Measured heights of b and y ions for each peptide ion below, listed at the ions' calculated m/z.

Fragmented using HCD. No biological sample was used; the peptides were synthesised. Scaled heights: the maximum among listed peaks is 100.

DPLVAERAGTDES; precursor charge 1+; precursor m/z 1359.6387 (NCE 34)
326.1711 [5] "b3"
425.2395 [4] "b4"
496.2766 [3] "b5"
625.3192 [1] "b6"
735.3268 [8] "y7"
781.4203 [3] "b7"
864.3694 [1] "y8"
1010.5266 [19] "b10"
1125.5535 [17] "b11"
1147.5590 [2] "y11"
1244.6117 [100] "y12"
1254.5961 [3] "b12"

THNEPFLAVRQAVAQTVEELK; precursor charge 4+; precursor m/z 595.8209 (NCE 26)
147.1128 [10] "y1"
239.1139 [18] "b2"
260.1969 [14] "y2"
290.1297 [8] "b5 2+"
309.1789 [3] "y5 2+"
353.1568 [2] "b3"
359.7027 [8] "y6 2+"
363.6639 [7] "b6 2+"
389.2395 [5] "y3"
420.2060 [17] "b7 2+"
423.7320 [6] "y7 2+"
431.8948 [15] "b11 3+"
455.5739 [18] "b12 3+"
455.7245 [11] "b8 2+"
459.2505 [3] "y8 2+"
482.1994 [17] "b4"
505.2587 [4] "b9 2+"
512.2757 [3] "b14 3+"
518.2820 [32] "y4"
554.9619 [2] "b15 3+"
579.2521 [8] "b5"
583.3093 [8] "b10 2+"
588.6444 [14] "b16 3+"
617.3505 [35] "y5"
647.3386 [28] "b11 2+"
682.8571 [100] "b12 2+"
686.3832 [4] "y12 2+"
718.3981 [82] "y6"
726.3206 [35] "b6"
732.3913 [98] "b13 2+"
735.9174 [10] "y13 2+"
745.3903 [3] "b20 3+"
767.9099 [66] "b14 2+"
771.4359 [42] "y14 2+"
827.9780 [15] "y15 2+"
831.9391 [23] "b15 2+"
839.4046 [7] "b7"
846.4567 [21] "y7"
882.4630 [8] "b16 2+"
910.4418 [2] "b8"
917.4938 [24] "y8"

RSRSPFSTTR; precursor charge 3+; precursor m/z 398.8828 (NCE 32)
175.1190 [47] "y1"
200.6244 [38] "b3 2+"
244.1404 [19] "b2"
276.1666 [12] "y2"
354.6874 [4] "y6 2+"
366.2010 [5] "b6 2+"
377.2143 [24] "y3"
409.7170 [8] "b7 2+"
460.2408 [14] "b8 2+"
464.2463 [100] "y4"
476.2540 [3] "y8 2+"
510.7647 [15] "b9 2+"
519.7700 [39] "y9 2+"
611.3148 [37] "y5"
708.3675 [40] "y6"
795.3995 [11] "y7"

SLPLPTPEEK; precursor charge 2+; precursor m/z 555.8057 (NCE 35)
147.1128 [1] "y1"
201.1234 [8] "b2"
276.1554 [8] "y2"
298.1761 [6] "b3"
350.6792 [16] "y6 2+"
407.2213 [1] "y7 2+"
455.7477 [4] "y8 2+"
502.2508 [54] "y4"
603.2985 [6] "y5"
700.3512 [100] "y6"
813.4352 [9] "y7"
910.4880 [20] "y8"

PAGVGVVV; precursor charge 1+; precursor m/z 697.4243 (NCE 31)
169.0972 [13] "b2"
217.1547 [7] "y2"
226.1186 [47] "b3"
325.1870 [56] "b4"
382.2085 [77] "b5"
472.3130 [2] "y5"
481.2769 [100] "b6"
529.3344 [2] "y6"
580.3453 [32] "b7"
600.3715 [2] "y7"

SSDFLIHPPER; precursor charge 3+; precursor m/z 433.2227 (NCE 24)
175.0713 [34] "b2"
175.1190 [5] "y1"
249.6372 [13] "y4 2+"
290.0983 [9] "b3"
318.1666 [33] "y5 2+"
374.7086 [13] "y6 2+"
401.2143 [6] "y3"
431.2507 [24] "y7 2+"
437.1667 [2] "b4"
498.2671 [100] "y4"
504.7849 [46] "y8 2+"
550.2507 [2] "b5"
562.2984 [87] "y9 2+"
605.8144 [34] "y10 2+"
635.3260 [41] "y5"
748.4100 [11] "y6"
861.4941 [3] "y7"

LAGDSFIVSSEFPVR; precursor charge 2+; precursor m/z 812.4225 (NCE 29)
175.1190 [6] "y1"
185.1284 [16] "b2"
242.1499 [5] "b3"
357.1768 [16] "b4"
371.2401 [23] "y3"
444.2089 [6] "b5"
518.3085 [21] "y4"
591.2773 [20] "b6"
647.3511 [8] "y5"
704.3614 [8] "b7"
734.3832 [21] "y6"
803.4298 [6] "b8"
821.4152 [83] "y7"
920.4836 [100] "y8"
1033.5676 [53] "y9"
1180.6361 [21] "y10"
1267.6681 [17] "y11"
1382.6951 [4] "y12"
1439.7166 [14] "y13"
1510.7537 [3] "y14"

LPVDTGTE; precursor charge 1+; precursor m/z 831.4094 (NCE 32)
148.0604 [12] "y1"
211.1441 [100] "b2"
249.1081 [18] "y2"
306.1296 [13] "y3"
310.2125 [32] "b3"
407.1772 [9] "y4"
425.2395 [86] "b4"
522.2042 [14] "y5"
526.2871 [41] "b5"
583.3086 [18] "b6"
621.2726 [4] "y6"
684.3563 [11] "b7"
718.3254 [76] "y7"

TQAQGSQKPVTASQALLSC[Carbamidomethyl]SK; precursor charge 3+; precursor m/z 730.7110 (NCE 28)
147.1128 [3] "y1"
230.1135 [76] "b2"
234.1448 [5] "y2"
301.1506 [24] "b3"
394.1755 [13] "y3"
415.2118 [2] "b8 2+"
429.2092 [8] "b4"
481.2075 [35] "y4"
497.2553 [2] "y9 2+"
513.2723 [2] "b10 2+"
583.2977 [3] "y11 2+"
594.2916 [32] "y5"
599.3148 [3] "b12 2+"
642.8307 [3] "b13 2+"
681.3583 [7] "y13 2+"
701.3213 [5] "b7"
706.8600 [5] "b14 2+"
707.3756 [40] "y6"
742.3786 [11] "b15 2+"
745.4058 [9] "y14 2+"
778.4128 [39] "y7"
798.9207 [2] "b16 2+"
809.4351 [2] "y15 2+"
829.4163 [5] "b8"
852.9511 [2] "y16 2+"
881.4618 [30] "y17 2+"
906.4713 [12] "y8"
945.4911 [17] "y18 2+"
981.0096 [100] "y19 2+"
993.5034 [27] "y9"
1025.5375 [5] "b10"
1064.5405 [11] "y10"
1165.5881 [15] "y11"
1197.6222 [3] "b12"
1264.6566 [2] "y12"
1284.6543 [3] "b13"
1361.7094 [39] "y13"
1489.8043 [2] "y14"

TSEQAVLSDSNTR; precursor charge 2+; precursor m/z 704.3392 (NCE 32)
175.1190 [7] "y1"
189.0870 [9] "b2"
276.1666 [3] "y2"
318.1296 [5] "b3"
390.2096 [3] "y3"
446.1881 [8] "b4"
477.2416 [24] "y4"
517.2253 [18] "b5"
592.2686 [15] "y5"
616.2937 [7] "b6"
679.3005 [57] "y6"
792.3846 [100] "y7"
891.4531 [59] "y8"
962.4902 [49] "y9"
1090.5487 [14] "y10"
1219.5913 [5] "y11"

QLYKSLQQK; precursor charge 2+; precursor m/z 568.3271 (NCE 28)
147.1128 [29] "y1"
242.1499 [31] "b2"
275.1714 [16] "y2"
366.2242 [4] "y6 2+"
403.2299 [4] "y3"
405.2133 [11] "b3"
447.7558 [16] "y7 2+"
495.2744 [5] "b8 2+"
504.2979 [15] "y8 2+"
516.3140 [12] "y4"
603.3461 [52] "y5"
620.3402 [4] "b5"
731.4410 [41] "y6"
733.4243 [9] "b6"
861.4828 [9] "b7"
894.5043 [100] "y7"
989.5414 [9] "b8"
1007.5884 [12] "y8"

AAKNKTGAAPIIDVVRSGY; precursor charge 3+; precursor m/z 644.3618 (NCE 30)
143.0815 [11] "b2"
182.0812 [6] "y1"
239.1026 [2] "y2"
271.1765 [2] "b3"
326.1347 [2] "y3"
336.1954 [1] "b7 2+"
340.6899 [2] "y6 2+"
371.7140 [3] "b8 2+"
385.2194 [9] "b4"
407.2325 [12] "b9 2+"
454.7455 [4] "y8 2+"
455.7589 [49] "b10 2+"
482.2358 [14] "y4"
512.3009 [44] "b11 2+"
513.3143 [9] "b5"
559.8138 [42] "y10 2+"
568.8430 [10] "b12 2+"
581.3042 [37] "y5"
595.3324 [3] "y11 2+"
614.3621 [2] "b6"
626.3564 [17] "b13 2+"
671.3835 [13] "b7"
675.8906 [2] "b14 2+"
680.3726 [36] "y6"
725.4248 [2] "b15 2+"
742.4206 [10] "b8"
773.9330 [1] "y15 2+"
795.3995 [100] "y7"
803.4754 [1] "b16 2+"
813.4577 [40] "b9"
830.9545 [3] "y16 2+"
875.5021 [2] "b18 2+"
895.0020 [3] "y17 2+"
908.4836 [76] "y8"
1021.5677 [16] "y9"
1023.5945 [14] "b11"
1118.6205 [17] "y10"

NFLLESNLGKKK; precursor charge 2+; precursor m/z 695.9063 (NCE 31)
147.1128 [32] "y1"
262.1186 [93] "b2"
275.2078 [13] "y2"
375.2027 [100] "b3"
403.3027 [4] "y3"
452.2665 [2] "y8 2+"
460.3242 [14] "y4"
488.2867 [12] "b4"
508.8086 [9] "y9 2+"
565.3506 [40] "y10 2+"
573.4083 [5] "y5"
617.3293 [4] "b5"
638.8848 [17] "y11 2+"
704.3614 [2] "b6"
774.4832 [37] "y7"
903.5258 [59] "y8"
931.4883 [3] "b8"
1016.6099 [75] "y9"
1116.6047 [3] "b10"
1129.6940 [48] "y10"
1244.6997 [5] "b11"